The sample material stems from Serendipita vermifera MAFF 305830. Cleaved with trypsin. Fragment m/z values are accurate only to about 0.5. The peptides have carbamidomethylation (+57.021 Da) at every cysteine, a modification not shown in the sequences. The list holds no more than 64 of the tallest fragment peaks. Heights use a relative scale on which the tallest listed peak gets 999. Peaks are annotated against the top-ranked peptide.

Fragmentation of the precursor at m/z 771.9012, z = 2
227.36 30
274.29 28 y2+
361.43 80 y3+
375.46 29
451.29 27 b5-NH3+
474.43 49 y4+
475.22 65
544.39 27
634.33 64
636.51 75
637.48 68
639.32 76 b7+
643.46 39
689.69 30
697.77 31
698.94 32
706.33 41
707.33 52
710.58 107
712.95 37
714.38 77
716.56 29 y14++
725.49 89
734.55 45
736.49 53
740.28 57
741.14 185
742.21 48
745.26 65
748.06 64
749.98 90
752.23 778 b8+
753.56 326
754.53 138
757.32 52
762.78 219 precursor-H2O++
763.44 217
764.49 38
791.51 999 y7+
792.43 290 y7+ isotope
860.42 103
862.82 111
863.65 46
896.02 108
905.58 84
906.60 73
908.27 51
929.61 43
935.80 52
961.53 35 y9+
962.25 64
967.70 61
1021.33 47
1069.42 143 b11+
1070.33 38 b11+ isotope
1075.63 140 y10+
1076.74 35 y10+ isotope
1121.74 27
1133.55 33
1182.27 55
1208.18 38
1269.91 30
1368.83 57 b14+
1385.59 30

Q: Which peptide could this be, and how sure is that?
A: [-17.0265]-QPGTTNGLPGYLSVR (0.99)

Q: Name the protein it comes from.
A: Uncharacterized protein (M408DRAFT_202700, A0A0C3B333), residues 143 to 157.